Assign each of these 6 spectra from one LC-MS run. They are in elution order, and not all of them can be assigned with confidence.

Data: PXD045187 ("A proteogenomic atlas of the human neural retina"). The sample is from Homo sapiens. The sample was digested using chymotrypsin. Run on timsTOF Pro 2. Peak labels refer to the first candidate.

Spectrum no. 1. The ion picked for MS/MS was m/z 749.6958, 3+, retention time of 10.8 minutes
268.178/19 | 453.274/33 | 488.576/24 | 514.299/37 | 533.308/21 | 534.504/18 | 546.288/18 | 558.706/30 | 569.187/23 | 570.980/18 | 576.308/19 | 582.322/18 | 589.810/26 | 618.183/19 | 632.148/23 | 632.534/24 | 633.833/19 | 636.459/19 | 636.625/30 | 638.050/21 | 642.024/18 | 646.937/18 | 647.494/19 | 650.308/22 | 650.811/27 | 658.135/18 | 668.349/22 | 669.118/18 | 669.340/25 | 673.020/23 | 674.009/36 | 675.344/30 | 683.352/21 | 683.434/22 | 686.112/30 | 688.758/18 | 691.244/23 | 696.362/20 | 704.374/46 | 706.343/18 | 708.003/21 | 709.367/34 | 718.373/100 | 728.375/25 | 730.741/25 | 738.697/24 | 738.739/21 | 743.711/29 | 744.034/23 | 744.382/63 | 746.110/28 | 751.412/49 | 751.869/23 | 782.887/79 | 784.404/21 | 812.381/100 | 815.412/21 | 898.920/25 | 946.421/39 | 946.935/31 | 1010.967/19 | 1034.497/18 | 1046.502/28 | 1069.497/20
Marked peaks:
546.288 b_9++
589.810 b_10++
683.352 y_6
709.367 b_13-H2O++
718.373 b_13++
728.375 parent-CH4SO+++
743.711 parent-H2O+++
744.034 parent-NH3+++
782.887 b_14++
812.381 y_7
946.421 b_17++
946.935 b_17++ iso1
1046.502 b_19++
1069.497 y_10
First choice: VQKM[Oxidation]ETKTESSGIETEPTVH
Confidence: long shot

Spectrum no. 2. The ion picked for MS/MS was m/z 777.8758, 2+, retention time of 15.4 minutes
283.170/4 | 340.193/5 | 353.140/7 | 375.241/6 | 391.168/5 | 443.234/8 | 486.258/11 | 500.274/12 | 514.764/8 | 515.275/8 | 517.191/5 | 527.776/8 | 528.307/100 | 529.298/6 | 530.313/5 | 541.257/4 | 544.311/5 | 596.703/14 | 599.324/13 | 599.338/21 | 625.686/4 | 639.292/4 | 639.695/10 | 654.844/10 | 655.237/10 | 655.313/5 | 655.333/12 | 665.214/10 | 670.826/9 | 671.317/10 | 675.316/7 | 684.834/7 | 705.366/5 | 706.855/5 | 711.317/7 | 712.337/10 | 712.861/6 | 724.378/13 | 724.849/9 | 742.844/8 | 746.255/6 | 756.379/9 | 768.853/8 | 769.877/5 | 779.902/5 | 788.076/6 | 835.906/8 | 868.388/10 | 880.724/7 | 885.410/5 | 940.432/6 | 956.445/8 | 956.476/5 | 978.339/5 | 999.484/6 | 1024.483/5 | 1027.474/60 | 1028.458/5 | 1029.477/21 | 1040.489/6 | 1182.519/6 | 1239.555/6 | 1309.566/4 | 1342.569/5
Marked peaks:
599.324 y_8
655.313 b_14++
675.316 b_15-NH3++
706.855 y_15++
712.337 b_16++
756.379 b_7
768.853 parent-H2O++
868.388 b_8-NH3
885.410 b_8
956.445 b_9
999.484 a_10
1027.474 b_10
1309.566 b_14
First choice: AAEAREQEAAPGGAGGL
Confidence: very likely
Calculated mass: 1553.7434 Da; Protein's organism: Homo sapiens; Order not fixed by the main ion series: E3-Q7, P11-A14

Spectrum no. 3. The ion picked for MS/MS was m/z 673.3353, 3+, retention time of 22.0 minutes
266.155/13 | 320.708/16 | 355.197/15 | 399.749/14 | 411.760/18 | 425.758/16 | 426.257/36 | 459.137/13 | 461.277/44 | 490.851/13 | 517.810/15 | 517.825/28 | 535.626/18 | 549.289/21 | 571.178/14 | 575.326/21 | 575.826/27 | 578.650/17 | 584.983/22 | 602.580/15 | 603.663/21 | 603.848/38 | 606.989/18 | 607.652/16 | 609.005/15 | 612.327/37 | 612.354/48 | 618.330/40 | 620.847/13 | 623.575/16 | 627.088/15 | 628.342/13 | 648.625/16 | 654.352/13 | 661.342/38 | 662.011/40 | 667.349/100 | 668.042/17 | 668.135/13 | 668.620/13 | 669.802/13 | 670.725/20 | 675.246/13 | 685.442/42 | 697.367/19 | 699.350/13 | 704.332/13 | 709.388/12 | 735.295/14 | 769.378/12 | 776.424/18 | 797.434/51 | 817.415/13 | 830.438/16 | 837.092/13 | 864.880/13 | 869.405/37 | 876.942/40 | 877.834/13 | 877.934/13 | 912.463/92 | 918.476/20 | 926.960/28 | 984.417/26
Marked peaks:
517.810 b_10++
575.326 b_11++
575.826 b_11++ iso1
661.342 b_13++
667.349 parent-H2O+++
697.367 y_6
869.405 y_8
876.942 y_16++
912.463 y_17++
918.476 b_18-NH3++
926.960 b_18++
984.417 y_9
First choice: GHASDRIIALDGDTKNSTF
Confidence: likely

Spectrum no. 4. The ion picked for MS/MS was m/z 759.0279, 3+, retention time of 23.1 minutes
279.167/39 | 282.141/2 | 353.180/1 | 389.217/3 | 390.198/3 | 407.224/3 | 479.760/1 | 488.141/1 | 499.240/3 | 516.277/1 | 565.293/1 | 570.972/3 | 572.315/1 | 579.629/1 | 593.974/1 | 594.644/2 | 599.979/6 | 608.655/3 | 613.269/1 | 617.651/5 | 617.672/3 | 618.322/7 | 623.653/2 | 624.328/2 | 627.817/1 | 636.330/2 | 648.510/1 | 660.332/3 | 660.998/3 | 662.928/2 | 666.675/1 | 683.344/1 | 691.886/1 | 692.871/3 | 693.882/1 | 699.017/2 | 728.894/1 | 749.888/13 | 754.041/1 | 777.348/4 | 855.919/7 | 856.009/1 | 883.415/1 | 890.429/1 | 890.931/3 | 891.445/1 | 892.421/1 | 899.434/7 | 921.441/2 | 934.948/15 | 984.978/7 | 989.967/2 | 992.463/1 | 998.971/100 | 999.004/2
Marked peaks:
627.817 b_11-NH3++
636.330 b_11++
692.871 b_12++
749.888 b_13++
777.348 y_7
855.919 b_15++
890.429 b_16-H2O++
890.931 b_16-NH3++
891.445 b_16-NH3++ iso1
899.434 b_16++
934.948 b_17++
989.967 b_18-H2O++
998.971 b_18++
First choice: AAIRDC[Carbamidomethyl]DRAIEINPDSAQPY
Confidence: very likely
Calculated mass: 2274.0699 Da; Order not fixed by the main ion series: A1-E11, P14-D15, P19-Y20

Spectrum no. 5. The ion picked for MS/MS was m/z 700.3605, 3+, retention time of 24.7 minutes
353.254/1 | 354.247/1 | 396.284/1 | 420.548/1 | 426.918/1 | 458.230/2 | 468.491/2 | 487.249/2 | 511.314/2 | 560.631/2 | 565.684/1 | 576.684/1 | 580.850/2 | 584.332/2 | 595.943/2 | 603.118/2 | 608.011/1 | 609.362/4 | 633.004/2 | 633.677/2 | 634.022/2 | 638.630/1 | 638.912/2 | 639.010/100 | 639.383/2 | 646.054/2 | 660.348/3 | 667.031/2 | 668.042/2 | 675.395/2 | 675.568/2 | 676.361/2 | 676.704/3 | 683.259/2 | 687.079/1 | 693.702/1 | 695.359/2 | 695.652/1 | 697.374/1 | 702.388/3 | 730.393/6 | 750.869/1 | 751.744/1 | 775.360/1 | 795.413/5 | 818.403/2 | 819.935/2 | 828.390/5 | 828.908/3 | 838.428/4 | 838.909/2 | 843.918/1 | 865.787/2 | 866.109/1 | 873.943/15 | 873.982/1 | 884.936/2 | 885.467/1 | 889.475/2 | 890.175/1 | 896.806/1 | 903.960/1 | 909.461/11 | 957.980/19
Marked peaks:
730.393 y_13++
838.428 y_15++
873.943 y_16++
909.461 y_17++
957.980 y_18++
First choice: ALPAASEPVIRSSAENMDLK
Confidence: very likely
Calculated mass: 2098.0729 Da; Protein's organism: Homo sapiens; Order not fixed by the main ion series: A1-L2, S6-E7, P8-K20

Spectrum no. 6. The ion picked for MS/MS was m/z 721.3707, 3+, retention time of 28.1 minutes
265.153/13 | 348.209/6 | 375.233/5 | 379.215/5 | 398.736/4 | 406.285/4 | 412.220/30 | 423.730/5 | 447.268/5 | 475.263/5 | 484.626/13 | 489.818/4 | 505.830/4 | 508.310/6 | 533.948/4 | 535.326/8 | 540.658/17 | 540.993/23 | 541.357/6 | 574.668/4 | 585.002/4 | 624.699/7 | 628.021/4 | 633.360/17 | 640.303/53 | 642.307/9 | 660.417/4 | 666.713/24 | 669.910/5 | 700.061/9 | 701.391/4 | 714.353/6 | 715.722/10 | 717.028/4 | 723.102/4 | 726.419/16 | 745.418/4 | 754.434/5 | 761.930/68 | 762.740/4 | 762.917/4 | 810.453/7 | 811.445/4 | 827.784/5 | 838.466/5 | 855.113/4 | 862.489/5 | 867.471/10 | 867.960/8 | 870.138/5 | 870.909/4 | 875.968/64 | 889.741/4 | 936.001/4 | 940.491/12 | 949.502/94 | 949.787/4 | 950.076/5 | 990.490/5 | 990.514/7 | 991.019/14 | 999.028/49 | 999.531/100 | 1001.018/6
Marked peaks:
633.360 b_13++
640.303 y_5
715.722 parent-NH3+++
726.419 b_15++
761.930 b_16++
810.453 b_17++
867.471 b_18-NH3++
867.960 b_18-NH3++ iso1
875.968 b_18++
940.491 b_19-H2O++
949.502 b_19++
990.514 b_20-NH3++
991.019 b_20-NH3++ iso1
999.028 b_20++
999.531 b_20++ iso1
First choice: QGGAKRVIISAPSADAPMFVM[Oxidation]
Confidence: very likely
Calculated mass: 2161.1024 Da; Protein's organism: Homo sapiens; Order not fixed by the main ion series: Q1-S13, A14-D15